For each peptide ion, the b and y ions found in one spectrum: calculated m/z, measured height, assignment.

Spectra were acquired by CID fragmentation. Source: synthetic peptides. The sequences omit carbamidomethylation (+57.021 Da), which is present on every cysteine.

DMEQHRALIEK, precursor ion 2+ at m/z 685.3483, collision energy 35
247.075	1	b2
276.155	8	y2
287.184	1	y5 2+
321.121	1	b5 2+
376.117	3	b3
389.239	9	y3
399.172	3	b6 2+
433.764	3	y7 2+
434.690	9	b7 2+
491.232	24	b8 2+
497.793	12	y8 2+
502.324	2	y4
504.176	2	b4
547.774	30	b9 2+
562.315	9	y9 2+
573.361	8	y5
612.296	67	b10 2+
627.835	100	y10 2+
641.235	20	b5
729.462	12	y6
797.336	8	b6
866.521	14	y7
868.373	4	b7
981.457	21	b8
994.579	3	y8
1094.541	34	b9
1123.622	1	y9
1223.584	15	b10
1254.662	1	y10

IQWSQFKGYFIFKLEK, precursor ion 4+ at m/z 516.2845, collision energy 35
147.113	2	y1
173.116	1	y4 3+
195.123	1	y3 2+
222.139	1	y5 3+
242.150	100	b2
259.171	2	y4 2+
276.155	6	y2
332.705	9	y5 2+
363.211	1	y8 3+
382.218	1	y9 3+
389.239	20	y3
389.247	20	y6 2+
428.229	10	b3
459.745	15	b7 2+
462.781	6	y7 2+
473.939	12	y11 3+
488.256	74	b8 2+
516.626	2	y12 3+
544.313	2	y8 2+
545.636	32	y13 3+
558.633	2	b13 3+
569.788	3	b9 2+
572.824	20	y9 2+
596.328	11	b14 3+
636.871	9	y10 2+
639.342	15	b15 3+
643.320	14	b5
643.322	14	b10 2+
664.403	30	y5
699.864	5	b11 2+
710.405	16	y11 2+
773.398	7	b12 2+
777.487	9	y6
790.388	2	b6
817.951	31	y13 2+
837.446	7	b13 2+
893.988	6	b14 2+
910.990	2	y14 2+
918.483	1	b7
924.555	3	y7
975.505	1	b8
1138.568	1	b9
1144.640	1	y9
1272.735	1	y10
1285.636	1	b10

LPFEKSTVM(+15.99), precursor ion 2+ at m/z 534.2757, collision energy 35
166.053	4	y1
211.144	4	b2
265.122	1	y2
291.152	1	y5 2+
351.695	1	b6 2+
355.673	1	y6 2+
358.213	2	b3
366.169	1	y3
402.219	1	b7 2+
429.207	8	y7 2+
451.753	1	b8 2+
453.201	1	y4
477.734	100	y8 2+
487.255	2	b4
581.296	6	y5
615.350	2	b5
702.382	1	b6
710.339	9	y6
803.430	1	b7
857.407	23	y7
902.498	9	b8
954.460	3	y8

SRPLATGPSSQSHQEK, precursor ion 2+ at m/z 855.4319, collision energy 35
244.140	11	b2
276.155	3	y2
404.214	8	y3
454.277	11	b4
525.314	20	b5
541.273	16	y4
593.278	9	y11 2+
626.362	4	b6
628.305	37	y5
653.829	42	b13 2+
683.383	21	b7
717.858	100	b14 2+
811.916	5	y15 2+
843.396	17	y7
867.468	6	b9
930.428	2	y8
1027.480	18	y9
1082.559	62	b11
1084.502	32	y10
1169.591	40	b12
1185.549	39	y11
1256.587	10	y12
1306.650	64	b13
1369.671	7	y13
1434.708	9	b14
1466.723	50	y14

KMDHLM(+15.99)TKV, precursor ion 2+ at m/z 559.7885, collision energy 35
246.181	6	y2
260.143	3	b2
304.178	1	y5 2+
313.160	1	b5 2+
347.229	6	y3
372.707	3	y6 2+
375.170	24	b3
430.221	4	y7 2+
494.264	10	y4
495.741	30	y8 2+
501.249	100	b8 2+
512.229	18	b4
607.348	8	y5
625.313	10	b5
744.407	18	y6
772.348	10	b6
859.434	10	y7
873.396	9	b7
990.475	11	y8
1001.491	2	b8

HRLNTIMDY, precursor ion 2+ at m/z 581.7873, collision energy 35
182.081	3	y1
261.151	1	b4 2+
294.167	3	b2
297.108	10	y2
311.675	2	b5 2+
368.217	9	b6 2+
407.251	1	b3
428.149	8	y3
433.737	20	b7 2+
491.250	100	b8 2+
521.294	4	b4
541.233	1	y4
622.342	4	b5
642.280	1	y5
735.426	25	b6
756.323	1	y6
866.466	15	b7
869.407	3	y7
981.493	3	b8
1025.508	1	y8

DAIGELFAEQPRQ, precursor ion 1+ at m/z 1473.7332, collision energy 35
486.219	2	b5
528.289	34	y4
599.304	4	b6
657.331	6	y5
728.369	10	y6
746.372	4	b7
817.409	2	b8
875.437	7	y7
946.452	4	b9
988.521	58	y8
1074.510	2	b10
1117.564	3	y9
1171.563	1	b11
1174.585	4	y10
1287.669	5	y11
1327.664	10	b12
1358.706	100	y12

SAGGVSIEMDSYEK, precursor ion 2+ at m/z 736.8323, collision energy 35
216.098	1	b3
273.119	3	b4
276.155	2	y2
372.188	22	b5
439.219	5	y3
451.184	1	y7 2+
459.220	3	b6
526.251	15	y4
551.242	1	y9 2+
572.304	8	b7
600.776	1	y10 2+
629.287	3	y11 2+
641.278	12	y5
657.798	29	y12 2+
693.316	3	y13 2+
701.346	8	b8
772.318	19	y6
832.387	4	b9
901.361	60	y7
947.414	7	b10
1014.445	22	y8
1034.446	3	b11
1101.477	100	y9
1197.509	2	b12
1200.545	6	y10
1257.567	3	y11
1314.588	4	y12
1326.552	5	b13
1385.625	1	y13

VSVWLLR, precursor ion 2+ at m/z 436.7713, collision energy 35
175.119	9	y1
187.108	24	b2
286.176	9	b3
288.203	16	y2
294.187	1	y4 2+
343.721	52	y5 2+
387.237	2	y6 2+
401.287	28	y3
472.255	8	b4
585.340	6	b5
587.366	100	y4
686.435	79	y5
698.424	7	b6
773.467	21	y6

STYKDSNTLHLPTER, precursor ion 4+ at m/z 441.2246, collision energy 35
175.119	1	y1
189.087	9	b2
203.108	1	y3 2+
240.626	1	b4 2+
251.473	12	y6 3+
251.635	12	y4 2+
289.168	1	y7 3+
304.162	1	y2
308.177	5	y5 2+
322.850	1	y8 3+
352.150	1	b3
376.706	3	y6 2+
383.184	1	b10 3+
398.677	1	b7 2+
405.209	4	y3
420.879	5	b11 3+
428.218	8	y11 3+
449.201	1	b8 2+
453.230	1	b12 3+
470.916	4	y12 3+
480.245	1	b4
483.772	7	y8 2+
486.912	1	b13 3+
502.262	16	y4
505.743	1	b9 2+
525.271	100	y13 3+
529.927	3	b14 3+
540.793	3	y9 2+
558.953	7	y14 3+
574.273	5	b10 2+
584.309	1	y10 2+
595.272	1	b5
615.346	1	y5
630.815	2	b11 2+
641.823	1	y11 2+
679.341	1	b12 2+
682.304	1	b6
729.865	1	b13 2+
752.405	1	y6
794.386	1	b14 2+
796.347	1	b7
897.395	1	b8
1010.479	1	b9